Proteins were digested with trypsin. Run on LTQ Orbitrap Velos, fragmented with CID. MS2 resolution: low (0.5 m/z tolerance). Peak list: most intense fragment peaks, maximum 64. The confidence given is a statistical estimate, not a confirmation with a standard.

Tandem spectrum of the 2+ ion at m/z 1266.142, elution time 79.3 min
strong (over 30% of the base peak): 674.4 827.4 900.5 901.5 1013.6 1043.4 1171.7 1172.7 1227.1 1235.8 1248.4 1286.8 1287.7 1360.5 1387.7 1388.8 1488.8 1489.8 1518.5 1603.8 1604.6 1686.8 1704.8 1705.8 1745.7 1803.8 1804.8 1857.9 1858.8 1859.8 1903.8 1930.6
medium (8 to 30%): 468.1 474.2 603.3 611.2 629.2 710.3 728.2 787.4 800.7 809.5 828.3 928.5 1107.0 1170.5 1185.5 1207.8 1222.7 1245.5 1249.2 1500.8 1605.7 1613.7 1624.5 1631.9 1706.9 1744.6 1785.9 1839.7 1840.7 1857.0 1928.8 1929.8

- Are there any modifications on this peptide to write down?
  Negative.

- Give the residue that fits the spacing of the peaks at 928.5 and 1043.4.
  The residue mass of aspartate (D) is 115.0, which matches the gap of 114.9.

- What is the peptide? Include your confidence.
  - EGDVVEVVTDTTDGTILLAEMPVK: confident, 99%

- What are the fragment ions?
  1704.8 = y16, 1705.8 = y16 isotope, 1803.8 = y17, 1286.8 = y12, 1804.8 = y17 isotope, 1603.8 = y15, 1387.7 = y13, 1858.8 = b18 isotope, 674.4 = y6, 827.4 = b8, 900.5 = y8, 1857.9 = b18, 1604.6 = y15 isotope, 1171.7 = y11, 1489.8 = y14 isotope, 1388.8 = y13 isotope, 1488.8 = y14, 1518.5 = b15, 1013.6 = y9, 1360.5 = b13, 1287.7 = y12 isotope, 901.5 = y8 isotope, 1043.4 = b10, 787.4 = y7, 1613.7 = b16-H2O, 728.2 = b7, 1928.8 = b19, 474.2 = y4, 710.3 = b7-H2O, 611.2 = b6-H2O, 809.5 = b8-H2O, 629.2 = b6, 603.3 = y5, 1785.9 = y17-H2O, 928.5 = b9, 1929.8 = b19 isotope, 1245.5 = b12, 828.3 = b8 isotope